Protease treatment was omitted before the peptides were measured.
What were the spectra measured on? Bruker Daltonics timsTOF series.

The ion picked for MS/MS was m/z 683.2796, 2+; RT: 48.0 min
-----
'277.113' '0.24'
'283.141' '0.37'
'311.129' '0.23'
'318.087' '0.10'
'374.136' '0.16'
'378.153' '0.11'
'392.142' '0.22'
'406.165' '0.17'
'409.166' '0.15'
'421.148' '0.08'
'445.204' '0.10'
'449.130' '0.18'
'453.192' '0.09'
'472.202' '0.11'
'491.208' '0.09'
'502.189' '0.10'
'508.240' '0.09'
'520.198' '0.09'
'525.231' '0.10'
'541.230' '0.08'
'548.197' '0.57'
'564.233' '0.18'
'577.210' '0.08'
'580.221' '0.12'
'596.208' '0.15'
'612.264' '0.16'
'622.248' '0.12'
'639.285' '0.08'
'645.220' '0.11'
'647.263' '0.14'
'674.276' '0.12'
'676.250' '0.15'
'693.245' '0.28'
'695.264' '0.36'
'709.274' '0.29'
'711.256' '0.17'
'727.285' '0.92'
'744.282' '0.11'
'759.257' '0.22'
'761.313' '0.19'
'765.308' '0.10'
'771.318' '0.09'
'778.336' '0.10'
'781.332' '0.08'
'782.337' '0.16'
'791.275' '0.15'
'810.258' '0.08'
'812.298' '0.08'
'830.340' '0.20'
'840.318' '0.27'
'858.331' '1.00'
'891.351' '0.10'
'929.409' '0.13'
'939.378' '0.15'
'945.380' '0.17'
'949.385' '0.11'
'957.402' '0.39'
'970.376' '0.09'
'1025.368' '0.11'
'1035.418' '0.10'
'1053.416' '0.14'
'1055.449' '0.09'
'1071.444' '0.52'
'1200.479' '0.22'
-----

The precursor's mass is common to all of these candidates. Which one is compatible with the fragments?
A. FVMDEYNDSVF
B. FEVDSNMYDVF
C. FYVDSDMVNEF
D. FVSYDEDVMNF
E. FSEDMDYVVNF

C, namely FYVDSDMVNEF.

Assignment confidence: 99%
Fragment matches: [(277.113, "y2-H2O"), (283.141, "a2"), (318.087, "internal DSD"), (392.142, "y3-NH3"), (409.166, "y3"), (449.130, "internal DSDM"), (491.208, "y4-NH3"), (508.240, "y4"), (525.231, "b4"), (612.264, "b5"), (622.248, "y5-NH3"), (639.285, "y5"), (674.276, "p-H2O²⁺"), (709.274, "b6-H2O"), (727.285, "b6"), (830.340, "a7"), (840.318, "b7-H2O"), (858.331, "b7"), (929.409, "a8"), (939.378, "b8-H2O"), (957.402, "b8"), (1053.416, "b9-H2O"), (1055.449, "y9"), (1071.444, "b9"), (1200.479, "b10")]